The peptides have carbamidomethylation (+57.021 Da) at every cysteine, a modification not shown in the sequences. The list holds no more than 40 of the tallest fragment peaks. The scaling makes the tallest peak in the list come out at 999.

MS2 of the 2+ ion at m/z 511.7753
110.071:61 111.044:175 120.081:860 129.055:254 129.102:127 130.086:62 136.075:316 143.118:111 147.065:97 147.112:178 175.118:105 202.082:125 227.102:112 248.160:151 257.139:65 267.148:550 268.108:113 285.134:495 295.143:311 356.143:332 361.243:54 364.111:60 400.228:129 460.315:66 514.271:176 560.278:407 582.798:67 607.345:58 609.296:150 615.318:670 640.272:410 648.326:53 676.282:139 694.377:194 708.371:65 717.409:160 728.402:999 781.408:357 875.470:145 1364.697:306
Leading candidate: FFITNPQR
Estimated confidence: secure
Next best: none found
Modifications: none
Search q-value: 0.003
Observed mass: 1021.536 Da
Order taken from the database: P6-Q7
Fragment annotation: y6 at 728.402, Imm-F at 120.081, y5 at 615.318, a2 at 267.148, b2 at 295.143, y4 at 514.271, y7 at 875.470, y3 at 400.228, y1 at 175.118
Probably co-isolated: FHPEEISSM[Oxidation]VLTK, 3+, precursor 511.93. Ions: y1 at 147.112, y2 at 248.160, b2 at 285.134, y3 at 361.243, y5 at 607.345, b5 at 640.272, y6 at 694.377, y7 at 781.408

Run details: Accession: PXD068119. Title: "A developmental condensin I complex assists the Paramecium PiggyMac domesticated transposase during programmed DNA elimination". The sample material stems from Paramecium tetraurelia. Cleaved with trypsin. The instrument in this experiment was timsTOF Pro 2.